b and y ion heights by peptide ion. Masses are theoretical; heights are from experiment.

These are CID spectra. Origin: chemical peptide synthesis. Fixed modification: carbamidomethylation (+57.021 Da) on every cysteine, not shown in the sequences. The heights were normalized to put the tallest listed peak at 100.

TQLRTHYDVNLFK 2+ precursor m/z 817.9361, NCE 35
230.114 1 b2
294.181 9 y2
343.198 2 b3
368.205 2 y6^2+
369.206 1 b6^2+
407.265 4 y3
450.738 2 b7^2+
499.299 8 b4
508.251 11 b8^2+
518.267 2 y8^2+
521.308 11 y4
600.346 7 b5
614.807 100 b10^2+
620.377 46 y5
646.841 3 y10^2+
671.349 84 b11^2+
703.383 7 y11^2+
735.404 12 y6
737.405 15 b6
744.883 46 b12^2+
767.412 4 y12^2+
898.467 5 y7
900.469 12 b7
1015.496 73 b8
1035.526 3 y8
1114.564 15 b9
1136.573 5 y9
1228.607 12 b10
1292.675 1 y10
1341.691 23 b11
1405.759 1 y11
1488.759 6 b12

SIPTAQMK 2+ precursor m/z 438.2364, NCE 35
147.113 1 y1
201.123 16 b2
239.128 1 y4^2+
278.153 1 y2
298.176 1 b3
338.178 100 y6^2+
399.224 1 b4
406.212 1 y3
470.261 1 b5
477.249 1 y4
578.297 1 y5
598.320 1 b6
675.349 50 y6
729.360 1 b7
788.433 1 y7

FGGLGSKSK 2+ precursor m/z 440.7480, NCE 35
147.113 16 y1
205.097 19 b2
225.140 1 y4^2+
234.145 15 y2
253.650 2 y5^2+
262.119 37 b3
310.192 5 y6^2+
324.179 1 b7^2+
338.703 40 y7^2+
362.240 11 y3
367.214 47 y8^2+
367.695 47 b8^2+
375.203 21 b4
432.224 100 b5
449.272 7 y4
506.293 94 y5
519.256 4 b6
619.377 19 y6
647.351 6 b7
676.399 38 y7
733.420 36 y8
734.383 29 b8

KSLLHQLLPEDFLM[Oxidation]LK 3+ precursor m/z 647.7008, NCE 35
216.134 1 b2
221.655 1 b4^2+
260.197 1 y2
260.662 1 y4^2+
290.184 1 b5^2+
329.218 1 b3
334.196 1 y5^2+
354.214 4 b6^2+
407.232 1 y3
410.756 23 b7^2+
442.302 1 b4
456.231 1 y7^2+
467.298 100 b8^2+
504.757 54 y8^2+
515.824 3 b9^2+
520.316 2 y4
561.299 6 y9^2+
579.361 4 b5
580.345 5 b10^2+
617.841 1 y10^2+
637.859 5 b11^2+
667.385 4 y5
681.870 1 y11^2+
707.420 3 b6
711.393 2 b12^2+
750.400 3 y12^2+
767.935 2 b13^2+
782.412 6 y6
806.942 2 y13^2+
820.504 9 b7
841.453 2 b14^2+
863.484 2 y14^2+
897.995 3 b15^2+
907.000 16 y15^2+
911.454 4 y7
933.588 32 b8
1008.507 72 y8
1121.591 4 y9
1159.683 1 b10
1234.675 1 y10
1274.710 1 b11
1362.734 1 y11